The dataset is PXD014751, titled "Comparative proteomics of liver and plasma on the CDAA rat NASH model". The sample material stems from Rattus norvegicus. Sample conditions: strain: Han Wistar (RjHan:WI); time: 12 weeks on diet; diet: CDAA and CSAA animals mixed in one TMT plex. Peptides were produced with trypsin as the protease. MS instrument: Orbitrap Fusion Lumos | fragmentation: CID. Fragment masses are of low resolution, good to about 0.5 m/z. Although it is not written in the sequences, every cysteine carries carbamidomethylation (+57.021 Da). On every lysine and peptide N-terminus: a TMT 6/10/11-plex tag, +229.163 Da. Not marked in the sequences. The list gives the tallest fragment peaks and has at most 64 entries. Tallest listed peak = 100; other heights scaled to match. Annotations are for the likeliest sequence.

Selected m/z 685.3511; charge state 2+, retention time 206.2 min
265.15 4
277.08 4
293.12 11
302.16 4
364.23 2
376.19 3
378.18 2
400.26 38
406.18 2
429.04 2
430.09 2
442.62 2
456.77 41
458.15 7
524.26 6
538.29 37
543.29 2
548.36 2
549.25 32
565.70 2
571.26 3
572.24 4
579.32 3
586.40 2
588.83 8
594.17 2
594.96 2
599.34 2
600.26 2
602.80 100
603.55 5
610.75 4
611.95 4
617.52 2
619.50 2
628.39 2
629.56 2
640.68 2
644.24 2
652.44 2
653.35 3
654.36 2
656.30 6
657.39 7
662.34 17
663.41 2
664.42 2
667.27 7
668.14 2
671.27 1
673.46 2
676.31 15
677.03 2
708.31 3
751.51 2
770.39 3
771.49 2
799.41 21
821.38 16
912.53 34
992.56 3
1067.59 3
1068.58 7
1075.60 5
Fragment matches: b8^2+ = 602.80, b6^2+ = 456.77, b5^2+ = 400.26, b7^2+ = 538.29, b6 = 912.53, b3 = 549.25, b5 = 799.41, b4 = 662.34, y6 = 821.38, parent-H2O^2+ = 676.31, y3 = 458.15, b7 = 1075.60, y2-H2O = 277.08, y4 = 571.26, y5 = 708.31, b4 iso1 = 663.41
Peptide: FGDIHIYEF
Confidence: 99%
Formula: C64[13C]4H93N12[15N]O17; Theoretical neutral mass: 1368.6917 Da; Precursor error: -3.0 ppm; Cleavages seen: 6 of 8; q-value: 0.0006; Precursor neutral mass: 1368.688 Da; Peptide ends: one end was not made by the enzyme